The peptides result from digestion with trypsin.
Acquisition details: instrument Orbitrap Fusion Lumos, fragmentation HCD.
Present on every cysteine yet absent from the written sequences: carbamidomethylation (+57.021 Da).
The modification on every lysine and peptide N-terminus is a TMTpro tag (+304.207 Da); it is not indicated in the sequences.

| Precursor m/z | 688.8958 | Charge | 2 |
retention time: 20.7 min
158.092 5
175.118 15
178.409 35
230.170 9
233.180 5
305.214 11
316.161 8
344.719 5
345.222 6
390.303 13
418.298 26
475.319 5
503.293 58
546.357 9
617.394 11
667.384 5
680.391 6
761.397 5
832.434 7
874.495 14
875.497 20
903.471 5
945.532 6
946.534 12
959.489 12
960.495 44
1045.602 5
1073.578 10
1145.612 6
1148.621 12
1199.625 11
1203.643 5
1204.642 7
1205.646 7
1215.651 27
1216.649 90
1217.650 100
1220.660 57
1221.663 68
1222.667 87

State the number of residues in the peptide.
Residues: 12.

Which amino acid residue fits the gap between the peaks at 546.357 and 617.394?
The separation is 71.037, consistent with alanine (A) at residue mass 71.037.

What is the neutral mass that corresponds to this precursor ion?
In daltons, 1375.777, from (m/z − 1.00728) × 2.

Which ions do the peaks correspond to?
y1	175.118
y5	503.293
y11	959.489
b1	418.298
b2	475.319
b3	546.357
b4	617.394
b7	874.495
b8	945.532
y1-NH3	158.092
y3-NH3	316.161
a1	390.303
tag ion	305.214

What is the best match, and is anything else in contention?
LGAAAADAVTGR
Assignment confidence: 0.99

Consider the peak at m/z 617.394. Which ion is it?
Ion b4 is the peak at m/z 617.394: the first 4 residues (LGAA), charge 1+.

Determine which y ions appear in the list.
y1, y5 and y11.